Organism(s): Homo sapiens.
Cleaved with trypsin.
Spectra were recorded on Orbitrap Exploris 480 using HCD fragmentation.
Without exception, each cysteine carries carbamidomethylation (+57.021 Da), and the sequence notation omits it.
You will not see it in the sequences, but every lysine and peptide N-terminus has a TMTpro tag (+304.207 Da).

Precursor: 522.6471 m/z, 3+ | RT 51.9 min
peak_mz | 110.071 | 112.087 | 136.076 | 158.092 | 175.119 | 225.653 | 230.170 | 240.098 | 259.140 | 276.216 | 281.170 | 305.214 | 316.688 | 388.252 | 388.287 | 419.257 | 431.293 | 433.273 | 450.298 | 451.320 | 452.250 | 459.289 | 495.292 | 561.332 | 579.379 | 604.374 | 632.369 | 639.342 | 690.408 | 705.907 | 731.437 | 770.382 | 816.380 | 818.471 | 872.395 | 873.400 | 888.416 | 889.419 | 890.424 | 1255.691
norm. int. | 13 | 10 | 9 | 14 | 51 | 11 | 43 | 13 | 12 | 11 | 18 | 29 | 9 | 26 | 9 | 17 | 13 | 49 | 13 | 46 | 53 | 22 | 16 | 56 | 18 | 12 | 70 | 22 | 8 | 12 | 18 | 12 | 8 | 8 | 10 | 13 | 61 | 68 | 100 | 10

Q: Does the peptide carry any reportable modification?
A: No, nothing to report.

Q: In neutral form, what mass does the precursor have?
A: Result 1564.919 Da; calc: (m/z − 1.00728) × 3.

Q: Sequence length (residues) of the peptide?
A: Length: 8 residues.

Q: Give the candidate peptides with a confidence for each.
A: QQAVQQQK
Confidence: 99%

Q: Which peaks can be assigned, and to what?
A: b3 (632.369), b2 (561.332), b1 (433.273), y1 (451.320), whole tag (305.214), y2 (579.379), b4 (731.437), a3 (604.374), y3-NH3 (690.408), y4-NH3 (818.471)

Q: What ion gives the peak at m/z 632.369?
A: Ion: b3. m/z: 632.369. Corresponds to the first 3 residues (QQA), charge 1+.

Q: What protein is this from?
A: E1A-binding protein p400 (EP400, Q96L91), residues 2971 to 2978.